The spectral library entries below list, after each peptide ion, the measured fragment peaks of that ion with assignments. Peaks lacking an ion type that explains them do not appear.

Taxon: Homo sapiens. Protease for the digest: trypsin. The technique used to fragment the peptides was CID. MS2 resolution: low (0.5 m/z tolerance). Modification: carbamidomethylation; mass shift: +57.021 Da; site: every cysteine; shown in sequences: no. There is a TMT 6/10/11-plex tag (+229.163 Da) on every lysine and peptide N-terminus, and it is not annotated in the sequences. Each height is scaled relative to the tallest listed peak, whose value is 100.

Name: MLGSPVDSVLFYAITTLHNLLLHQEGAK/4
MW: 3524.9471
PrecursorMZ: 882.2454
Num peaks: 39
361.12 12 b1
376.25 18 y1
381.05 15 y5^2+
449.84 26 y6^2+
474.20 22 b2
504.30 81 y3
505.39 13 y3 M+1
558.43 53 b9^2+
562.84 11 y8^2+
600.19 13 b4-H2O
618.22 58 b4
619.39 21 b4 M+1
633.33 60 y4
634.34 25 y4 M+1
676.46 49 y10^2+
744.72 74 y11^2+
761.29 53 y5
762.21 31 y5 M+1
814.32 26 b6
815.38 12 b6 M+1
852.12 68 y13^2+
898.25 40 y6
899.25 26 y6 M+1
902.92 100 y14^2+
912.53 10 b15^2+
929.23 15 b7
959.17 65 y15^2+
995.01 78 y16^2+
998.34 41 b8-H2O
1016.46 18 b8
1097.54 11 b9-H2O
1115.48 23 b9
1124.48 15 y8
1201.88 32 b20^2+
1206.62 23 y19^2+
1228.52 27 b10
1229.56 22 b10 M+1
1258.47 23 b21^2+
1315.01 19 b22^2+
Estimated confidence: 99%

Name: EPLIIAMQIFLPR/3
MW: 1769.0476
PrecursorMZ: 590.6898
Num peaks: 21
175.09 3 y1
272.25 54 y2
385.21 100 y3
386.22 15 y3 M+1
398.23 8 b5^2+
433.82 35 b6^2+
499.17 25 b7^2+
532.25 65 y4
533.24 11 y4 M+1
563.41 21 b8^2+
619.89 92 b9^2+
645.24 24 y5
646.30 7 y5 M+1
682.35 10 b4
683.47 5 b4 M+1
693.28 63 b10^2+
749.96 61 b11^2+
773.42 17 y6
866.37 20 b6
867.31 8 b6 M+1
904.43 10 y7
Estimated confidence: 99%

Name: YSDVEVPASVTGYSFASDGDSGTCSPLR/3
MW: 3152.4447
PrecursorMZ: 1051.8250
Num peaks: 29
385.13 9 y3
472.22 17 y4
473.16 5 y4 M+1
595.09 3 b3
632.16 9 y5
633.25 3 y5 M+1
676.19 4 b4-H2O
694.18 3 b4
733.29 9 y6
734.30 4 y6 M+1
790.26 18 y7
791.31 8 y7 M+1
823.30 14 b5
824.28 5 b5 M+1
877.29 19 y8
888.75 3 y17^2+
922.34 100 b6
923.39 48 b6 M+1
952.39 17 b16^2+
1090.47 6 b8
1146.33 4 y11-H2O
1147.52 3 y11-H2O M+1
1164.41 9 y11
1233.41 5 y12-H2O
1251.53 14 y12
1276.57 18 b10
1322.38 9 y13
1377.65 5 b11
1378.62 4 b11 M+1
Estimated confidence: 99%